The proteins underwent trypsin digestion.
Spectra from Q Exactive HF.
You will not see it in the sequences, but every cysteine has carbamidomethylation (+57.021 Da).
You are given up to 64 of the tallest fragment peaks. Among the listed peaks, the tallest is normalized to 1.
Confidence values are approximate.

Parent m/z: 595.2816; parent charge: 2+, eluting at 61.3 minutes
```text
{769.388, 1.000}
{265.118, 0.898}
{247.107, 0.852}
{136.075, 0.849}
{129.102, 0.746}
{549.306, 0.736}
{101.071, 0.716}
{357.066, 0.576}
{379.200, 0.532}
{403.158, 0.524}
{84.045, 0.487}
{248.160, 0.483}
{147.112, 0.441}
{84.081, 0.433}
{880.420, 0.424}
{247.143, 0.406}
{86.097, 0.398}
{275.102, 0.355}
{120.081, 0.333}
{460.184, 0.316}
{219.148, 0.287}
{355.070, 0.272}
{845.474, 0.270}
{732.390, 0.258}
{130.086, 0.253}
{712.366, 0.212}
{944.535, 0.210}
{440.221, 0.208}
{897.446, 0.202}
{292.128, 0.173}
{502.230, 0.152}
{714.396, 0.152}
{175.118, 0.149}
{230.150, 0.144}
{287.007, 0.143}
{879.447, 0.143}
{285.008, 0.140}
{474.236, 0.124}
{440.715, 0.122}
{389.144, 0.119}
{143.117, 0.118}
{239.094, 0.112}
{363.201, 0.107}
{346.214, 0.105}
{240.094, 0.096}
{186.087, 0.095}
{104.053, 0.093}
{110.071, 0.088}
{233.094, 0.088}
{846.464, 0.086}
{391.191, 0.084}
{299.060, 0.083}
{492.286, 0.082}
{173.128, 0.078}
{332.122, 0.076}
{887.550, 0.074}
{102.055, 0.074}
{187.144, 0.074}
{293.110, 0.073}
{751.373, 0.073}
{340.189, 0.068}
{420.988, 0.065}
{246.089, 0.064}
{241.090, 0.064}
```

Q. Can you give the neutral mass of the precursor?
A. By the relation M = (m/z − 1.00728) × 2, M is 1188.549 Da.

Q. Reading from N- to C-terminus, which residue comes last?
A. Lysine [K].

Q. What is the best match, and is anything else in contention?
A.
1) EYQGYGIMTK (very strong)

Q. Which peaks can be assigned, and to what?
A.
- y7, 769.388
- a2, 265.118
- immonium Y, 136.075
- y1-H2O, 129.102
- y5, 549.306
- immonium Q, 101.071
- y3, 379.200
- b3-H2O, 403.158
- immonium E-H2O, 84.045
- y2, 248.160
- y1, 147.112
- immonium K-NH3, 84.081
- y8-NH3, 880.420
- immonium L/I, 86.097
- b2-H2O, 275.102
- b4-H2O, 460.184
- y1-NH3, 130.086
- y6, 712.366
- y8-H2O(2+), 440.221
- y8, 897.446
- int YQ, 292.128
- y2-H2O, 230.150
- y8-H2O, 879.447
- y8-NH3(2+), 440.715
- int QG, 186.087
- immonium M, 104.053
- int MT, 233.094
- y4, 492.286
- a1, 102.055
- b2, 293.110
- y7-H2O, 751.373

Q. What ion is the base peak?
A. That's y7 at m/z 769.388, in other words the last 7 residues (GYGIMTK), charge 1+.

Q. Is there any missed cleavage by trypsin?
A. There are none.

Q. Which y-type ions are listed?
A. y1, y2, y3, y4, y5, y6, y7 and y8.

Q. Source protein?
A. Ribosomal-protein-serine N-acetyltransferase (BATR1942_00425, A0ABM5LT43), residues 102 to 111.